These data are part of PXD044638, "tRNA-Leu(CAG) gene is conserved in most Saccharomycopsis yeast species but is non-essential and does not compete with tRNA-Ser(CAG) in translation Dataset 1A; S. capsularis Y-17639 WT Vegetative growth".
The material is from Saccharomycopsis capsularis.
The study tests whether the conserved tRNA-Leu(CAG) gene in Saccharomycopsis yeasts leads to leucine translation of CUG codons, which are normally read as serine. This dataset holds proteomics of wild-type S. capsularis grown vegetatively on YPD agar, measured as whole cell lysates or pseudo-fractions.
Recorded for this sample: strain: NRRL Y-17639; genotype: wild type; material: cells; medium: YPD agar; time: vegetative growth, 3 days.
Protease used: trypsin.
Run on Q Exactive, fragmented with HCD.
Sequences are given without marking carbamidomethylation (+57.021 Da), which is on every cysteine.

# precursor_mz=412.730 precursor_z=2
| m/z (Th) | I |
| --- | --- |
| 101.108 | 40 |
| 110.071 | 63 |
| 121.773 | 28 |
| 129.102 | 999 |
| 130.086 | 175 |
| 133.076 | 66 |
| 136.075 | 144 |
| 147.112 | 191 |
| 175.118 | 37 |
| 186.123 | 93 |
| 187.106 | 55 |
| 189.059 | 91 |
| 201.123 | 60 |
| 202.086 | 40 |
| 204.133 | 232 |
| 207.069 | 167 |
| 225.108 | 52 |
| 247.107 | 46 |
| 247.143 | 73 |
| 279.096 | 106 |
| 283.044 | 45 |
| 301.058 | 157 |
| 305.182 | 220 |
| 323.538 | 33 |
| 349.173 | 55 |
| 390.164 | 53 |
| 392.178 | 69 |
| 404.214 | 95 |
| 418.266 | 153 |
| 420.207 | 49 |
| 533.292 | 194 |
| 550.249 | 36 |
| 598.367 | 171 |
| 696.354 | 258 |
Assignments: y1 +K (147.112); y2 +G (204.133); y3 +T (305.182); y4 +L (418.266); y5 +D (533.292); y6 +Y (696.354); y1-H2O (129.102); y1-NH3 (130.086); y2-H2O (186.123); y2-NH3 (187.106); y4-NH3++ (201.123); b3-NH3 (390.164); a1 (101.108); precursor-NH3++ (404.214); internal-YD (279.096); internal-YDL (392.178); Y immonium (136.075)
Call: KYDLTGK
Confidence: 99%
Not ruled out: none
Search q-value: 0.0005; Protein: Eukaryotic translation initiation factor 3 subunit E (INT6, A0AAV5QUE9); Precursor neutral mass: 823.445 Da; Order not shown by the fragments: none